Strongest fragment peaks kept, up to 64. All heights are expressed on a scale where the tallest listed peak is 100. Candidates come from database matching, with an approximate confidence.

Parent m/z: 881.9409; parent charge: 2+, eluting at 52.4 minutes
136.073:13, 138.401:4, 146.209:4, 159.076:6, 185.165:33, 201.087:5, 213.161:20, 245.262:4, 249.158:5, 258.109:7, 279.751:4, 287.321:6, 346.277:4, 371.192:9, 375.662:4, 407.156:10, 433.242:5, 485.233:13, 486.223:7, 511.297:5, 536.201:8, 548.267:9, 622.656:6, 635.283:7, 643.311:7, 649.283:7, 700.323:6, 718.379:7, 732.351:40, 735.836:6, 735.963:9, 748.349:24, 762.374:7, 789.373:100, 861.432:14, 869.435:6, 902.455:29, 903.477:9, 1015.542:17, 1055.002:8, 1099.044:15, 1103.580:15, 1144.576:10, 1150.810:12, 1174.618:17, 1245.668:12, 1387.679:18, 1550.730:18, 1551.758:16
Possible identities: {"LVYDQELLGPSDKSQA": "99%"}
Modifications: none
Elemental formula: C77H123N19O28
Monoisotopic mass: 1761.8785 Da
Mass error: -6.4 ppm
Bond coverage: 9 of 15
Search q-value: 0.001
Species: Homo sapiens
Order not shown by the fragments: L1-V2, D4-Q5, P10-S11, K13-A16
Marked peaks:
y4: 433.242
y5: 548.267
y7: 732.351
y8: 789.373
y9: 902.455
y10: 1015.542
y11: 1144.576
y13: 1387.679
y14: 1550.730
b2: 213.161
b6: 748.349
b7: 861.432
y2-17: 201.087
a2: 185.165
internal QE: 258.109
internal QEL: 371.192
internal YDQ: 407.156
internal YDQE: 536.201
imm. Y: 136.073

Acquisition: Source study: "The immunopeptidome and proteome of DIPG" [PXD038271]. The analysed material came from Homo sapiens. Experimental condition: strain: SU-DIPG35; material: cultured cells; health: diffuse intrinsic pontine glioma; medium: tumor stem medium; extract: HLA-A2 peptide pull-down (BB7.2); method: Q Exactive Plus, nanoLC-MS/MS DDA. Proteolytic digestion was not part of the sample preparation.